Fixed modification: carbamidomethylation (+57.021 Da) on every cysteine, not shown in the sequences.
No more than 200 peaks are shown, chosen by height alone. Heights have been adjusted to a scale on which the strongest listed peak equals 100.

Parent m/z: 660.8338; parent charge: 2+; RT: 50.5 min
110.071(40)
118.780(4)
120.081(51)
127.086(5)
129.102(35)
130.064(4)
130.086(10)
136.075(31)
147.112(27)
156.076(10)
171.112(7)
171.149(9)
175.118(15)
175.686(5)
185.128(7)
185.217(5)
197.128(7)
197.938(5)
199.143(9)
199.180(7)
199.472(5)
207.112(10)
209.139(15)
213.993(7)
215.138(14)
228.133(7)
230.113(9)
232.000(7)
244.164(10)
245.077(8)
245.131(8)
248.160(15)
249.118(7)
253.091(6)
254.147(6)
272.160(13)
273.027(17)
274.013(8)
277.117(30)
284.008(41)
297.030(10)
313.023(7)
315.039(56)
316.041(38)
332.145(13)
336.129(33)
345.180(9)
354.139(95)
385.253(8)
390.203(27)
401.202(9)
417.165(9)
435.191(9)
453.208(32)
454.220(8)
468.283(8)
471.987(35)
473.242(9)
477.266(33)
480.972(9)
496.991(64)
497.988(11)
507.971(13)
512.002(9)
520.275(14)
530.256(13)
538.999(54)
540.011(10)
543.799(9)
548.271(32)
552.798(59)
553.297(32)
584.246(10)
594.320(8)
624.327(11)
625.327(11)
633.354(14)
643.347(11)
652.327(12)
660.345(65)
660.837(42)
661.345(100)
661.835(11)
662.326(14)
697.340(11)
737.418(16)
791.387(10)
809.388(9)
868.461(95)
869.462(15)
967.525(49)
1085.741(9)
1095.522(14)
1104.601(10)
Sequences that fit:
1. TDHVMLFTQTK: 0.99
Theoretical neutral mass: 1319.6544 Da
Mass error: -1.0 ppm
Matched intensity: 42%
Cleavages seen: 8 of 10
Source protein: Probable ATP-dependent RNA helicase DDX27 (DDX27, Q96GQ7)
Order taken from the database: T1-D2, T8-Q9
Fragment assignments: 110.071: immonium H, 120.081: immonium F, 129.102: y1-H2O, 130.086: y1-NH3, 147.112: y1, 230.113: internal-TQ, 245.131: internal-ML, 248.160: y2, 253.091: internal-DH, 336.129: b3-H2O, 354.139: b3, 435.191: b4-H2O, 453.208: b4, 477.266: y4, 543.799: y9-H2O++, 552.798: y9++, 553.297: y9++ isotope, 584.246: b5, 624.327: y5, 652.327: precursor-NH3++, 660.837: precursor++, 697.340: b6, 737.418: y6, 868.461: y7, 869.462: y7 isotope, 967.525: y8, 1104.601: y9

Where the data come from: Source species: Homo sapiens. Fragmented using HCD.